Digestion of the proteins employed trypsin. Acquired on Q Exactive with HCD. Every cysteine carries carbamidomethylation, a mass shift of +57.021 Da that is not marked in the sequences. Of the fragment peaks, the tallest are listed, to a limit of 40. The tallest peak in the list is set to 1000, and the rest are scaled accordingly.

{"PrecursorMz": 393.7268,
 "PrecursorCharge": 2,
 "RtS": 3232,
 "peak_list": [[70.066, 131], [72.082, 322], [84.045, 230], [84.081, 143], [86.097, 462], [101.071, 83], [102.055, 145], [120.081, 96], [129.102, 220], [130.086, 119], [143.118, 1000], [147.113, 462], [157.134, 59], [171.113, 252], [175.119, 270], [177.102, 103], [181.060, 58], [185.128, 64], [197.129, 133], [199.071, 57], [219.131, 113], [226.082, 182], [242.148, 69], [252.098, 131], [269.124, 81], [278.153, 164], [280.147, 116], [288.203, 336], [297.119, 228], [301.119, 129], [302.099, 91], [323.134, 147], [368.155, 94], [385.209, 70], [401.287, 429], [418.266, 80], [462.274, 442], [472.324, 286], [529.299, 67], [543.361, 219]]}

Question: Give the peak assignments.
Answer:
| m/z | ion |
|---|---|
| 84.045 | immonium E-H2O |
| 86.097 | immonium L/I |
| 102.055 | a1 |
| 175.119 | y1 |
| 226.082 | b2-H2O |
| 288.203 | y2 |
| 297.119 | b3-H2O |
| 368.155 | b4-H2O |
| 385.209 | precursor-NH3++ |
| 401.287 | y3 |
| 472.324 | y4 |
| 543.361 | y5 |

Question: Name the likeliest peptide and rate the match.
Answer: ENAAIIR
Confidence in the match: 99%

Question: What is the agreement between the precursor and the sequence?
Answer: m/z (calc) = 393.7271; error = -0.6 ppm.

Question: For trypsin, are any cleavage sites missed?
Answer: There are none.

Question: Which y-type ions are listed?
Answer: y1, y2, y3, y4 and y5.